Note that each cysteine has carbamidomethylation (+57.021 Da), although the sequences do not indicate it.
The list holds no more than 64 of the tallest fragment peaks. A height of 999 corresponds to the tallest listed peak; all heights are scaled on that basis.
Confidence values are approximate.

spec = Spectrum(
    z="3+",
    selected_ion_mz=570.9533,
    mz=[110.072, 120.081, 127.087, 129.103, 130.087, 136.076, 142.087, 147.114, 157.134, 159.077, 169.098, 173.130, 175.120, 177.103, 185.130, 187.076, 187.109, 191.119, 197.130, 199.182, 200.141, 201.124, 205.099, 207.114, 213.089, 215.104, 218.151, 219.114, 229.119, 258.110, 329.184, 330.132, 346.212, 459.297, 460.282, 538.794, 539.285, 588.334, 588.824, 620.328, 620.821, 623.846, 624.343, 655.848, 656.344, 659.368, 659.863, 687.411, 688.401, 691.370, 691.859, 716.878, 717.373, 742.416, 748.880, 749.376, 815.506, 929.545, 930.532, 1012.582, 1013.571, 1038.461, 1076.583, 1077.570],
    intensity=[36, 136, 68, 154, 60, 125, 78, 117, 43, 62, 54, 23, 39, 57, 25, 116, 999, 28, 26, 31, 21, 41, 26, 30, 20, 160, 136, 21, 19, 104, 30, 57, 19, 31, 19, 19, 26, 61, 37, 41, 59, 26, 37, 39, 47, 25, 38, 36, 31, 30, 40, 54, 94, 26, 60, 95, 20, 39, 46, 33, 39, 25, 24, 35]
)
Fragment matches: y1 at 147.114, y2 at 218.151, y3 at 346.212, y4 at 459.297, y5 at 588.334, y6 at 687.411, y7 at 815.506, y8 at 929.545, y9 at 1076.583, y9²⁺ at 538.794, y10²⁺ at 620.328, y11²⁺ at 655.848, y12²⁺ at 691.370, y13²⁺ at 748.880, b2 at 215.104, b3 at 330.132, y1-H2O at 129.103, y1-NH3 at 130.087, y2-H2O at 200.141, y2-NH3 at 201.124, y3-NH3 at 329.184, y9-CH4SO at 1012.582, y11-CH4SO²⁺ at 623.846, y12-CH4SO²⁺ at 659.368, y13-CH4SO²⁺ at 716.878, a2 at 187.109, internal-VE at 229.119, internal-DAA at 258.110, imm(Y) at 136.076, y11-CH4SO²⁺ M+1 at 624.343, y11²⁺ M+1 at 656.344, y13²⁺ M+1 at 749.376
Candidate sequences:
1) DVDAAYM(+15.99)NKVELQAK (confidence 99%)
Modified residues: oxidation on M7; Chemical formula: C73H119N19O26S; Monoisotopic mass: 1709.8294 Da; Explained intensity: 66%; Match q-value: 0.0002; Neutral mass: 1709.838 Da; Order not shown by the fragments: D1-V2

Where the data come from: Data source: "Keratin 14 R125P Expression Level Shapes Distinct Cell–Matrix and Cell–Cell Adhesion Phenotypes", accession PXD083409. Organism: Homo sapiens. Sample conditions: material: integrin adhesion complexes from keratinocytes; time: 72 h culture; extract: DTBP-crosslinked integrin adhesion complex isolation, in-gel trypsin digestion. Digestion of the proteins employed trypsin. Acquisition instrument: Q Exactive HF.